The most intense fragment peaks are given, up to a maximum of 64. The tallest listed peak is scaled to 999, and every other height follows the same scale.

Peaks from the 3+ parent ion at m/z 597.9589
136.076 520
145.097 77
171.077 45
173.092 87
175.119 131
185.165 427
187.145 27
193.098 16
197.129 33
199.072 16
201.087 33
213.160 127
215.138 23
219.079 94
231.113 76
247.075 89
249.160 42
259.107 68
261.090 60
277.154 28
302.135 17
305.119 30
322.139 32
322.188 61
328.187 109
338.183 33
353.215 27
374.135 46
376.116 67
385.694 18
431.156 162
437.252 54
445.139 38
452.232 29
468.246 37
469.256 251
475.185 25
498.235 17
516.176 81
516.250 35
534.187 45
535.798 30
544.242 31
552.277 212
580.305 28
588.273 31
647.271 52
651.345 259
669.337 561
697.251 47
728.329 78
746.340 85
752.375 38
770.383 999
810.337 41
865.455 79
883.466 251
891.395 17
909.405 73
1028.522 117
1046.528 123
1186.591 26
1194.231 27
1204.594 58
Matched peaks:
175.119	y1
322.188	y2
469.256	y3
669.337	y5
770.383	y6
385.694	y6 2+
883.466	y7
1046.528	y8
1204.594	y10
213.160	b2
328.187	b3
588.273	b5
746.340	b7
909.405	b8
452.232	y3-NH3
752.375	y6-H2O
865.455	y7-H2O
1028.522	y8-H2O
1186.591	y10-H2O
728.329	b7-H2O
891.395	b8-H2O
185.165	a2
145.097	int TA-CO
173.092	int TA
187.145	int LT-CO
197.129	int LT-H2O
201.087	int AE
215.138	int LT
219.079	int DM-CO
247.075	int DM
249.160	int YL-CO
261.090	int ME
277.154	int YL
302.135	int TAE
322.139	int SAY
376.116	int DME
475.185	int VDME
136.076	imm Y
Top candidate: LVDMESAYLTAEFFR
Confidence: almost certain
Other candidates: none close
Modified residues: none; Calculated mass: 1790.8549 Da; Precursor error: -0.0 ppm; Explained intensity: 76%; Bonds covered: 10 of 14; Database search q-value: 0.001; Neutral mass: 1790.855 Da; Residues the ladder does not order: L1-V2, M4-E5, S6-A7, A11-E12

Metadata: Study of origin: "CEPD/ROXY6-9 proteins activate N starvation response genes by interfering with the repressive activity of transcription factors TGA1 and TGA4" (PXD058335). Species of origin: Arabidopsis thaliana. Conditions of this sample: strain: Col-0; material: root; treatment: biotin 150 µM, 1 h; extract: streptavidin pull-down of biotinylated proteins. The proteins underwent trypsin digestion. Spectra from Q Exactive HF. The peak lists were processed by MaxQuant, which moves fragments of known charge to their 1+ m/z.